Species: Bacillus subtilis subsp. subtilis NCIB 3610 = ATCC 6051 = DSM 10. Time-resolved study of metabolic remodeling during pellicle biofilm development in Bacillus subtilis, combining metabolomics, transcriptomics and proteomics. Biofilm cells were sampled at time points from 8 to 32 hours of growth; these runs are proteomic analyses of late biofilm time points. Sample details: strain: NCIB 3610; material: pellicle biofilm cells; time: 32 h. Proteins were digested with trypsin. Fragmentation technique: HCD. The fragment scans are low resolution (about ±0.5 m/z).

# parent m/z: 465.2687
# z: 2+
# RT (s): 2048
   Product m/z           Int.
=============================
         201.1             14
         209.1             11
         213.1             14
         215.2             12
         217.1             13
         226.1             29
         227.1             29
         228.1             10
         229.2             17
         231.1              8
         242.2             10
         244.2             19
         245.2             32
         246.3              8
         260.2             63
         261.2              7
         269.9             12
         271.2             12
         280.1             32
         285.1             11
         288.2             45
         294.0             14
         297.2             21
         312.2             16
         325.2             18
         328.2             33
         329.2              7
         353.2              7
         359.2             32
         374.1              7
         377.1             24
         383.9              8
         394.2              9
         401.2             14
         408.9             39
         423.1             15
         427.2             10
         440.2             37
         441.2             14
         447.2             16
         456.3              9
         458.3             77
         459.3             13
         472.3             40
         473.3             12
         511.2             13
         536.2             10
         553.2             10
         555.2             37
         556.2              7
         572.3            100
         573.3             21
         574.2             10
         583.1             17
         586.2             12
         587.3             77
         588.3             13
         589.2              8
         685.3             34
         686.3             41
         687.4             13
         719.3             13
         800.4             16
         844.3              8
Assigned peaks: 226.1 is b2-H2O | 227.1 is b2-NH3 | 242.2 is y2-H2O | 244.2 is b2 | 260.2 is y2 | 325.2 is b3-H2O | 359.2 is y3 | 440.2 is b4-H2O | 441.2 is b4-H2O M+1 | 456.3 is precursor-H2O^2+ | 458.3 is b4 | 459.3 is b4 M+1 | 472.3 is y4 | 473.3 is y4 M+1 | 553.2 is b5-H2O | 587.3 is y5 | 588.3 is y5 M+1 | 686.3 is y6 | 687.4 is y6 M+1 | 800.4 is y7
Peptide: ENVDLVIK
Match confidence: 99%
Modified residues: none; Error: -0.1 ppm; Cleavages seen: 6 of 7; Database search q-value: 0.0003; Source protein: Galactose-1-phosphate uridylyltransferase (galT, P39575); Species: Bacillus subtilis